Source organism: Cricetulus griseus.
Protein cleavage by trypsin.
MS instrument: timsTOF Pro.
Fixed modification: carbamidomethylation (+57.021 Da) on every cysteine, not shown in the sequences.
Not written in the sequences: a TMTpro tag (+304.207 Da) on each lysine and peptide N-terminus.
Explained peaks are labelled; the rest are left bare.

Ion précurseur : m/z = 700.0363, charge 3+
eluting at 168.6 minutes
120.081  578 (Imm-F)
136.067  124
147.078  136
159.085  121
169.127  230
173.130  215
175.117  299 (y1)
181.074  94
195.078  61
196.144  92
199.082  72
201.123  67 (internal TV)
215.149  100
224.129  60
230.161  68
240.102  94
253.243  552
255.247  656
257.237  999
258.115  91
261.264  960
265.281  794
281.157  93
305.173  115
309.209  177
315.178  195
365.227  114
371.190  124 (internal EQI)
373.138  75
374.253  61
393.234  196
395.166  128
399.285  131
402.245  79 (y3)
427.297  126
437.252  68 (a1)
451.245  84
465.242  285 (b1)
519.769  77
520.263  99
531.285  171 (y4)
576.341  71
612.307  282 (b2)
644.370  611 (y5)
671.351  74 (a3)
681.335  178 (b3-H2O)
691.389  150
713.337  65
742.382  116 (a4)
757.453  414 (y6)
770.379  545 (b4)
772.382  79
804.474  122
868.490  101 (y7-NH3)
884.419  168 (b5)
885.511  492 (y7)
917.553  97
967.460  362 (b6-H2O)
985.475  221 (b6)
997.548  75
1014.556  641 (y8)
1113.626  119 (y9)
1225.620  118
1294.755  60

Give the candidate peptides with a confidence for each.
  CFSANTVEQIIENLR | 0.99